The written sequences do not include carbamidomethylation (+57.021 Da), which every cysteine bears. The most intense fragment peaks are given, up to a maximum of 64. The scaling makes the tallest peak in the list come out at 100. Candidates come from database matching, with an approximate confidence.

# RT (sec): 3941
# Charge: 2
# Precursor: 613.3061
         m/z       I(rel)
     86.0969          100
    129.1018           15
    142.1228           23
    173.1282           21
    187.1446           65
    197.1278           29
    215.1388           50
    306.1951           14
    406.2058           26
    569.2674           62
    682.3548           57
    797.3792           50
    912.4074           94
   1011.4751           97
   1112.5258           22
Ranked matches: {"LTVDDLYGSSR": "99%"}
Modifications: none | Theoretical neutral mass: 1224.5986 Da | Precursor error: -0.8 ppm | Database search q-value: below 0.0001 | Observed mass: 1224.598 Da | Order not shown by the fragments: G8-R11
Ion assignments: y4 (406.2058), y5 (569.2674), y6 (682.3548), y7 (797.3792), y8 (912.4074), y9 (1011.4751), y10 (1112.5258), b2 (215.1388), b2-H2O (197.1278), a2 (187.1446), imm(L/I) (86.0969)

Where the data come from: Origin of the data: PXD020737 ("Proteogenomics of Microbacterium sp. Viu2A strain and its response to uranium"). This one is from Microbacterium sp. The sample: strain: Viu2A. Protease: trypsin. Spectrometer: Q Exactive HF.